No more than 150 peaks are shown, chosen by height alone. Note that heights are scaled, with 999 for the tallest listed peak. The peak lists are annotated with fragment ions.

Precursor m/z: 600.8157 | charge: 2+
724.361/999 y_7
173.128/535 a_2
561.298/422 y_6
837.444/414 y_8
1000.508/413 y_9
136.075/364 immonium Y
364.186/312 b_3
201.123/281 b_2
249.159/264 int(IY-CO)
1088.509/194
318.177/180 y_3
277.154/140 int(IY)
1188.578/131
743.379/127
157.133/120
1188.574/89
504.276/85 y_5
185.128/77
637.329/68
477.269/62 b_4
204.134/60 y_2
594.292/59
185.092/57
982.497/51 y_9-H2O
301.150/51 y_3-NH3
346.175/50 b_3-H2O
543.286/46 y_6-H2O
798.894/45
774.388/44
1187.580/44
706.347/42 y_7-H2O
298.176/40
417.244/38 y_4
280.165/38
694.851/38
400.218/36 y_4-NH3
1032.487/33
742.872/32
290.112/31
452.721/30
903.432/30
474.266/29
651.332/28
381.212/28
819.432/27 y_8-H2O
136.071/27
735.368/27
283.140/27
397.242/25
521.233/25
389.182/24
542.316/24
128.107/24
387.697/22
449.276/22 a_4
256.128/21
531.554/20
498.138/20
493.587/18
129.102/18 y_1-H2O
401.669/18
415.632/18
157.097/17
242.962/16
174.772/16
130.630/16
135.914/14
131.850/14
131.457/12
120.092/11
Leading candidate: SIYLYGSVNGK, probability 0.99
Modifications: none | Monoisotopic mass: 1199.6186 Da | Precursor mass error: -1.5 ppm | Explained intensity: 72% | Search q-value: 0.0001 | Measured neutral mass: 1199.617 Da | Residues whose order the peaks leave open: S1-I2, G10-K11
Another precursor seems to contribute: ALEPSIVGQEHYEVAR, 3+, precursor 599.98. Ions: b_2 = 185.128; y_4 = 474.266; y_5 = 637.329; y_6 = 774.388; y_7 = 903.432; y_9 = 1088.509; y_10 = 1187.580

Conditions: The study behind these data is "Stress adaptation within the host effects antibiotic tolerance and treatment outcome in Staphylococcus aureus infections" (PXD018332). The sample material stems from Staphylococcus aureus. Recorded for this sample: extract: insoluble protein fraction, trypsin digest. Proteins were cut into peptides with trypsin. Mass spectrometer: Q Exactive.